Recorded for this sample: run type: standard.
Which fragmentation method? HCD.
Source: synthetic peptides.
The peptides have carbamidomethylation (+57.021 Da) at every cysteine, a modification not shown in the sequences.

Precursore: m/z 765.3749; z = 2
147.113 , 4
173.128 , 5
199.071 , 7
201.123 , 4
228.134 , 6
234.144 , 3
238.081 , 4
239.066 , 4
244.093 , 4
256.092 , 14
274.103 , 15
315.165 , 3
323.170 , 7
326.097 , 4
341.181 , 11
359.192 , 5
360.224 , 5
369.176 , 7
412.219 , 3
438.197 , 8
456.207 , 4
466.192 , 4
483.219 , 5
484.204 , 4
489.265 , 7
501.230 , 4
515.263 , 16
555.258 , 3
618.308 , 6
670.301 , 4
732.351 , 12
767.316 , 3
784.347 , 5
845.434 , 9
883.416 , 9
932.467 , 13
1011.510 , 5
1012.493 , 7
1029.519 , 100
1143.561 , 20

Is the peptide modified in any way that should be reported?
Nope.

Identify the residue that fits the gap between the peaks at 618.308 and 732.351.
Measured gap 114.043 versus residue mass 114.043: a match to asparagine (N).

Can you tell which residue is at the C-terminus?
Lysine (K)

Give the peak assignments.
mz,ion
147.113,y1
360.224,y3
489.265,y4
618.308,y5
732.351,y6
845.434,y7
932.467,y8
1029.519,y9
515.263,y9++
1143.561,y10
274.103,b3
501.230,b5
1011.510,y9-H2O
1012.493,y9-NH3
256.092,b3-H2O
369.176,b4-H2O
483.219,b5-H2O
484.204,b5-NH3
173.128,int. SL-CO
201.123,int. SL
228.134,int. LN
244.093,int. NE
315.165,int. SLN
412.219,int. SLNP
670.301,int. PSLNEE

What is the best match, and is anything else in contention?
* EGSLNPSLNEENVK (very high)

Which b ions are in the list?
b3 and b5.

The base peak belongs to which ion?
The annotation at m/z 1029.519 is y9, which stands for the last 9 residues (PSLNEENVK), charge 1+.

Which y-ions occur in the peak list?
y1, y3, y4, y5, y6, y7, y8, y9 and y10.

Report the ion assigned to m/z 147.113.
Identity of m/z 147.113: y1 - the last residue (K), charge 1+.